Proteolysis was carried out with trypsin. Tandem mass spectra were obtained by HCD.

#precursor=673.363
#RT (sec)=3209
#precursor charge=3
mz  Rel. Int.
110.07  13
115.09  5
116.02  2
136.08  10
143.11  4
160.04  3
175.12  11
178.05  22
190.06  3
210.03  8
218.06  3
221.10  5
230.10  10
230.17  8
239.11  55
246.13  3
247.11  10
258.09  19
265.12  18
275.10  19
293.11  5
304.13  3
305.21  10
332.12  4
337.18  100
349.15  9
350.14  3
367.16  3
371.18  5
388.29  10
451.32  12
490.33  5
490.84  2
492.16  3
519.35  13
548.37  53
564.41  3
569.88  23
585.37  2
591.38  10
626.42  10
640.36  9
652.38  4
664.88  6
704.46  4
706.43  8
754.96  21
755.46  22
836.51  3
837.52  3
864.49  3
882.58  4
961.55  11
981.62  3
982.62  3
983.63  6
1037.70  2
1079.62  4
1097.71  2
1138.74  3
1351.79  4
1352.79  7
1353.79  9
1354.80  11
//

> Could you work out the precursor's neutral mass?
2017.067 Da, which is the difference m/z − 1.00728 multiplied by 3.

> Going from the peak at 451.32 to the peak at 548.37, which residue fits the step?
Observed difference: 97.05. Matching residue: proline (P). Residue mass: 97.05.

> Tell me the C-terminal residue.
K (lysine).

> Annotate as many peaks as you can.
{"451.32": "y1+", "548.37": "y2+", "490.84": "y3++", "1037.70": "y4+", "519.35": "y4++", "1138.74": "y5+", "569.88": "y5++", "626.42": "y6++", "706.43": "y7++", "754.96": "y8++", "293.11": "b2+", "350.14": "b3+", "275.10": "b2-H2O+", "332.12": "b3-H2O+", "492.16": "b4-H2O+", "265.12": "a2+", "371.18": "int(PC[Carbamidomethyl]I)", "591.38": "int(TGK[TMTpro])", "704.46": "int(ITGK[TMTpro])", "961.55": "int(PC[Carbamidomethyl]ITGK[TMTpro])", "136.08": "immonium Y", "305.21": "whole tag", "755.46": "y8++ iso1"}

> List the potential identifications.
EYGC[Carbamidomethyl]PC[Carbamidomethyl]ITGK[TMTpro]PK[TMTpro], 99%

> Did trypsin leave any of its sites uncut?
None were missed.